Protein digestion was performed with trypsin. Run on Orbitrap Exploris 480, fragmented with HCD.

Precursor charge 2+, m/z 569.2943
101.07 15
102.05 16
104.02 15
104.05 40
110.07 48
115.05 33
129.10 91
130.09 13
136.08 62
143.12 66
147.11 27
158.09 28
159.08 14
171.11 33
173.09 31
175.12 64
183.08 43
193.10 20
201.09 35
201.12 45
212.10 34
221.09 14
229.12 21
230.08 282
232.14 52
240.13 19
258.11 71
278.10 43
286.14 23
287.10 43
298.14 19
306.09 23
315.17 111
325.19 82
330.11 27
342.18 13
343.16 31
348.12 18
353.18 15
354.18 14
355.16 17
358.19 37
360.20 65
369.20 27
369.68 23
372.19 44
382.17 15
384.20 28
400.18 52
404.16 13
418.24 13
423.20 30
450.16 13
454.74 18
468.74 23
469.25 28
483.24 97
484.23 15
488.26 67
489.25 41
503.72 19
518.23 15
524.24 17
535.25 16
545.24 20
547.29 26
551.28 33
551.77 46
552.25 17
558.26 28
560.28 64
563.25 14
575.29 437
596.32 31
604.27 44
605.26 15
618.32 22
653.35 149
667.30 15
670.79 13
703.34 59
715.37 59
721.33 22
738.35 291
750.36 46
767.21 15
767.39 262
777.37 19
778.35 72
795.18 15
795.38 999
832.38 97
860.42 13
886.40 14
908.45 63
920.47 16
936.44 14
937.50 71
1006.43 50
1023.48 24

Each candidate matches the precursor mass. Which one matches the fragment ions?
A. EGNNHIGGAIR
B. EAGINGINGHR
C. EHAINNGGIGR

The answer is EAGINGINGHR, option B. The counts of b and y ions that match are 1 for A, 11 for B and 2 for C.

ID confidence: almost certain, 99%
Peak annotations: a1 at 102.05; imm(H) at 110.07; y1-NH3 at 158.09; a2 at 173.09; y1 at 175.12; b2-H2O at 183.08; b2 at 201.09; b3 at 258.11; b4-H2O at 353.18; y3 at 369.20; y7(2+) at 384.20; y9(2+) at 469.25; y4 at 483.24; b6-H2O at 524.24; y5 at 596.32; y6 at 653.35; y7-NH3 at 750.36; y7 at 767.39; y9-NH3 at 920.47; y9 at 937.50
Probably co-isolated: GGDLGYSQQGR (2+), giving b2 at 115.05; b3 at 230.08; y2 at 232.14; b4 at 343.16; y3 at 360.20; b5 at 400.18; y4 at 488.26; b6 at 563.25; y5 at 575.29; y6 at 738.35; y7 at 795.38; y8 at 908.45; y9 at 1023.48